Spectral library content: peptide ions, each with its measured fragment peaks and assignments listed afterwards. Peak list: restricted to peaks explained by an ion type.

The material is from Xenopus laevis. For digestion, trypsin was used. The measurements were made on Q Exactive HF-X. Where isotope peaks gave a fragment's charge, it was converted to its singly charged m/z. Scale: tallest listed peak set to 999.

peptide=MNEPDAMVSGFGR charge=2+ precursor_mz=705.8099
104.053 196 immonium M
120.081 75 immonium F
175.119 77 y1
185.092 89 PD-CO internal
213.087 67 PD internal
229.064 66 b2-NH3
244.092 104 NE internal
246.090 418 b2
284.123 56 PDA internal
358.106 70 b3-NH3
375.132 127 b3
518.747 73 y10^2+
523.261 261 y5
622.328 233 y6
753.368 170 y7
824.406 263 y8
939.431 189 y9
1036.484 999 y10
1165.532 95 y11
Assignment confidence: 99%

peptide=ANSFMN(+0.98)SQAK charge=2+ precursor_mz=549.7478
104.053 101 immonium M
120.081 210 immonium F
129.102 100 y1-H2O
130.086 57 y1-NH3
147.113 109 y1
158.092 125 a2
169.061 357 b2-NH3
186.087 724 b2
207.113 214 SF-CO internal
218.150 142 y2
235.108 60 SF internal
255.109 330 b3-H2O
256.093 125 b3-NH3
273.119 266 b3
329.181 61 y3-NH3
346.207 80 y3
433.241 526 y4
530.255 60 y5-H2O
531.241 67 y5-NH3
661.298 54 y6-H2O
679.308 999 y6
826.376 303 y7
913.407 431 y8
Assignment confidence: 99%